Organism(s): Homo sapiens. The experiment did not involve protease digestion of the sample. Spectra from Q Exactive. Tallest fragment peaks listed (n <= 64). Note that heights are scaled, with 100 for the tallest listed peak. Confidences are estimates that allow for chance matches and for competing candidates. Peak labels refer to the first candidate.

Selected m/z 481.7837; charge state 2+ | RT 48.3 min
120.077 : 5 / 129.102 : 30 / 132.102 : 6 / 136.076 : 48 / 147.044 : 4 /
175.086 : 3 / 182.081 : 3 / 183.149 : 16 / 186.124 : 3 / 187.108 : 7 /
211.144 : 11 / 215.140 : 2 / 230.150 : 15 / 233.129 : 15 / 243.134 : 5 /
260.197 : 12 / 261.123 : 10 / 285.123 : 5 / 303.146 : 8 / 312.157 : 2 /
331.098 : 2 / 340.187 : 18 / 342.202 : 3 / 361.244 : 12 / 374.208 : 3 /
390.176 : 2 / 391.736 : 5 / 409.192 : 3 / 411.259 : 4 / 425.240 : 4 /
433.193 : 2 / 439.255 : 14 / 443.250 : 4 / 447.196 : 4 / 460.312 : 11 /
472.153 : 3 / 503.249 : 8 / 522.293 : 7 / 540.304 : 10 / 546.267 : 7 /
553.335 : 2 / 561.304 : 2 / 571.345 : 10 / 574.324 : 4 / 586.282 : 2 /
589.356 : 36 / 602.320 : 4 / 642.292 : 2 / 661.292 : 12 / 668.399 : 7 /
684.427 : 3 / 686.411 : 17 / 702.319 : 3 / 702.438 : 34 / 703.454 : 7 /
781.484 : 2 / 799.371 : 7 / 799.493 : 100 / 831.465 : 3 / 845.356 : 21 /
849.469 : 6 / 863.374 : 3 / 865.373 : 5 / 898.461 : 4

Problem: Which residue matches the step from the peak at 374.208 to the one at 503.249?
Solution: A residue mass of 129.043, that of glutamate (E), matches the observed gap of 129.041.

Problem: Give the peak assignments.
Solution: 132.102 (y1 +L), 260.197 (y2 +K), 361.244 (y3 +T), 460.312 (y4 +V), 589.356 (y5 +E), 702.438 (y6 +L), 799.493 (y7 +P), 261.123 (b2 +YP), 374.208 (b3 +L), 503.249 (b4 +E), 602.320 (b5 +V), 831.465 (b7 +TK), 571.345 (y5-H2O), 684.427 (y6-H2O), 781.484 (y7-H2O), 391.736 (y7-NH3²⁺), 233.129 (a2), 574.324 (a5), 183.149 (int(PL-CO)), 211.144 (int(PL)), 215.140 (int(LE-CO)), 230.150 (int(TK)), 243.134 (int(LE)), 340.187 (int(PLE)), 342.202 (int(LEV)), 439.255 (int(PLEV)), 443.250 (int(LEVT)), 540.304 (int(PLEVT)), 668.399 (int(PLEVTK)), 136.076 (Y immonium)

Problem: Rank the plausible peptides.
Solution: YPLEVTKL
ID confidence: 99%